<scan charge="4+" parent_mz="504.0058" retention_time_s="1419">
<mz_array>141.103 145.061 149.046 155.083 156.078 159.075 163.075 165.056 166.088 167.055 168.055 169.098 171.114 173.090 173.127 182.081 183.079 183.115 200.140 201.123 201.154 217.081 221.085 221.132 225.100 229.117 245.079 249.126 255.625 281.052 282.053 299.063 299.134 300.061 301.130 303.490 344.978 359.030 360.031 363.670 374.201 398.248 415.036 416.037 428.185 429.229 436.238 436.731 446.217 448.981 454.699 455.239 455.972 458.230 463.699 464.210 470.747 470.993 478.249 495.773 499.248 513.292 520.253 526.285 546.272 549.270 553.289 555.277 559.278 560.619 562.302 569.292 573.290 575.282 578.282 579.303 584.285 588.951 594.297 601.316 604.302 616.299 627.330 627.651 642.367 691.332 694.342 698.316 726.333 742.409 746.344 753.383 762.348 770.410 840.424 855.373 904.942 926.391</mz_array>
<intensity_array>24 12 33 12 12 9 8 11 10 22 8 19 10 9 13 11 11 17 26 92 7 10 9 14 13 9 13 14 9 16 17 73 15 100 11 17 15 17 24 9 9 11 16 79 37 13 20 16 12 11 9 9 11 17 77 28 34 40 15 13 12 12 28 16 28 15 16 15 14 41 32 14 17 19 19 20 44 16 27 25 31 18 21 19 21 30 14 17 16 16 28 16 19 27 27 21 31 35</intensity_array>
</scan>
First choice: SHRESEEALQKRLDEVS
Estimated confidence: 99%
Mods: none
Elemental formula: C82H137N27O32
Precursor mass error: +0.9 ppm
Matched intensity: 18%
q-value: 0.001
From protein: Ribosome-binding protein 1 (RRBP1, Q9P2E9)
Precursor neutral mass: 2011.994 Da
Residues the ladder does not order: S1-H2, R3-E4, S5-E7, K11-D14, V16-S17
Matched peaks:
b8^2	463.699
b10^2	584.285
b14^3	560.619
b7^2	428.185
b8	926.391
b15^2	904.942
b9^2	520.253
b14^2	840.424
b7	855.373
b2	225.100
b8-H2O^2	454.699
b4^2	255.625

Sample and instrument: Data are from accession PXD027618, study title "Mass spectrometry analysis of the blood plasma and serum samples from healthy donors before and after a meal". The sample under study is from Homo sapiens. Sample details: material: blood serum; clinical group: healthy; extract: endogenous peptides (below 10 kDa ultrafiltrate, C18 desalted). Prep note: protease digestion skipped. Instrument: Q Exactive HF.